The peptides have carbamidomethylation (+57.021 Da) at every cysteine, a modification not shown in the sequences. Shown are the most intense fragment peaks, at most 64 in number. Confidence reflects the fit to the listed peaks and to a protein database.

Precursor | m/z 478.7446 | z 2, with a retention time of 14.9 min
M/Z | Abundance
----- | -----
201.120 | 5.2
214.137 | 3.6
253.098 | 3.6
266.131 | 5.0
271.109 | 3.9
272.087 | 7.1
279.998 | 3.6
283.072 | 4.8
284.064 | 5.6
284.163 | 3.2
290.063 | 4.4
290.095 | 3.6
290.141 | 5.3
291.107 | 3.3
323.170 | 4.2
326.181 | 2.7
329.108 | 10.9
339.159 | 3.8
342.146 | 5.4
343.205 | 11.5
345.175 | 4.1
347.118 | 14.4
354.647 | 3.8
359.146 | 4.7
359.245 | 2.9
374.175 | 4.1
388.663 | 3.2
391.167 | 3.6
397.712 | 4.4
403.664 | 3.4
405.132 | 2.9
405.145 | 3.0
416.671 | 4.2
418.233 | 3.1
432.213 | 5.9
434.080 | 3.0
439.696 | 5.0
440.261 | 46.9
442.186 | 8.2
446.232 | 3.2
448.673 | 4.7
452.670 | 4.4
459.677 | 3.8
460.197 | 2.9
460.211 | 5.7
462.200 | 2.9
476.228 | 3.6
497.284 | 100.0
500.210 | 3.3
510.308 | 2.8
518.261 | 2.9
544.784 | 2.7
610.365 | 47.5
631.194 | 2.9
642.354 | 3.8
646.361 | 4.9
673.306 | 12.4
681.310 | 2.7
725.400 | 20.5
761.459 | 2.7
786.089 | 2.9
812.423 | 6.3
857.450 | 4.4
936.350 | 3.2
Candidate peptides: {"GSSDLGPPAR": "99%"}
PTMs: none
Elemental formula: C39H65N13O15
Calculated mass: 955.4723 Da
Precursor mass error: +2.4 ppm
Matched intensity: 59%
Protein match: TonB-dependent receptor (CCNA_00214, A0A0H3C421)
Protein's organism: Caulobacter vibrioides
Order not shown by the fragments: G1-S2, P8-R10
Fragment annotation:
343.205  y3+
440.261  y4+
497.284  y5+
610.365  y6+
725.400  y7+
812.423  y8+
347.118  b4+
460.197  b5+
326.181  y3-NH3+
397.712  y8-H2O++
329.108  b4-H2O+
442.186  b5-H2O+
272.087  internal SSD-H2O
290.095  internal SSD
323.170  internal GPPA

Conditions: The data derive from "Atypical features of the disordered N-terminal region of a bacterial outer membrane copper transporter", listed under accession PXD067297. The sample analysed here came from Caulobacter vibrioides NA1000. Proteolytic enzyme: trypsin. The mass spectrometer was timsTOF Pro.